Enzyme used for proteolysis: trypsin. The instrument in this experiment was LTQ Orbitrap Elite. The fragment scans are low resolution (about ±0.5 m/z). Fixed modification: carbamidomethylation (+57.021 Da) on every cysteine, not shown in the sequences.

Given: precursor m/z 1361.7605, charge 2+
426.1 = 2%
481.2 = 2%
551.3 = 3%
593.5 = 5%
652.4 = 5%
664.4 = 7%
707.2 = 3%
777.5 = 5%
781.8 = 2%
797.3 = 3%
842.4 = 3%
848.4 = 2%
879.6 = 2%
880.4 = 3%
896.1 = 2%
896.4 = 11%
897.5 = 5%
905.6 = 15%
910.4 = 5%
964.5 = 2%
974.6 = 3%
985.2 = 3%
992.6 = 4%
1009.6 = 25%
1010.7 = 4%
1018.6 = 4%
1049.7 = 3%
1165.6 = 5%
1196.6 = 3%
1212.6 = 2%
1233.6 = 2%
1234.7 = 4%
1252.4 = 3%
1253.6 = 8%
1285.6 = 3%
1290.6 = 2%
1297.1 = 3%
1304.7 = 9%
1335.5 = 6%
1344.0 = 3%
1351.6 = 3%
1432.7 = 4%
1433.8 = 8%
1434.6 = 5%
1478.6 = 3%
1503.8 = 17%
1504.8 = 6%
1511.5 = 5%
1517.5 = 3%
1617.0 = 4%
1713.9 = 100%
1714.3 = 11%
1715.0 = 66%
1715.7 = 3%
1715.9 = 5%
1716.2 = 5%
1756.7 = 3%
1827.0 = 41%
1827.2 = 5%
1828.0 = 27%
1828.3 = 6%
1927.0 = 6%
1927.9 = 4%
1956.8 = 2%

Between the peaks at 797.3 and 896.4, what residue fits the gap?
The gap is 99.1, which matches valine (V), residue mass 99.1.

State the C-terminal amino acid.
That is lysine (K).

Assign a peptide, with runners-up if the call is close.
{"ANVVADVQVLPIAQAQSLGALALFGEK": "near certain"}

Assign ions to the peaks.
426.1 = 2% ?
481.2 = 2% ?
551.3 = 3% ?
593.5 = 5% y5
652.4 = 5% b7-NH3
664.4 = 7% y6
707.2 = 3% ?
777.5 = 5% y7
781.8 = 2% ?
797.3 = 3% b8
842.4 = 3% ?
848.4 = 2% ?
879.6 = 2% b9-NH3
880.4 = 3% ?
896.1 = 2% ?
896.4 = 11% b9
897.5 = 5% b9 isotope
905.6 = 15% y9
910.4 = 5% ?
964.5 = 2% ?
974.6 = 3% ?
985.2 = 3% ?
992.6 = 4% b10-NH3
1009.6 = 25% b10
1010.7 = 4% b10 isotope
1018.6 = 4% y10
1049.7 = 3% ?
1165.6 = 5% ?
1196.6 = 3% ?
1212.6 = 2% ?
1233.6 = 2% y12
1234.7 = 4% ?
1252.4 = 3% ?
1253.6 = 8% ?
1285.6 = 3% ?
1290.6 = 2% b13
1297.1 = 3% ?
1304.7 = 9% y13
1335.5 = 6% ?
1344.0 = 3% ?
1351.6 = 3% ?
1432.7 = 4% y14
1433.8 = 8% ?
1434.6 = 5% ?
1478.6 = 3% ?
1503.8 = 17% y15
1504.8 = 6% y15 isotope
1511.5 = 5% ?
1517.5 = 3% ?
1617.0 = 4% y16
1713.9 = 100% y17
1714.3 = 11% ?
1715.0 = 66% ?
1715.7 = 3% ?
1715.9 = 5% ?
1716.2 = 5% ?
1756.7 = 3% ?
1827.0 = 41% y18
1827.2 = 5% ?
1828.0 = 27% ?
1828.3 = 6% ?
1927.0 = 6% ?
1927.9 = 4% ?
1956.8 = 2% ?

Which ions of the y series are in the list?
y5, y6, y7, y9, y10, y12, y13, y14, y15, y16, y17 and y18.

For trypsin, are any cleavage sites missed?
There are none.

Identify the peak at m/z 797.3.
mz=797.3; ion=b8; description=the first 8 residues (ANVVADVQ), charge 1+

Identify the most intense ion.
Ion y17 is the peak at m/z 1713.9: the last 17 residues (PIAQAQSLGALALFGEK), charge 1+.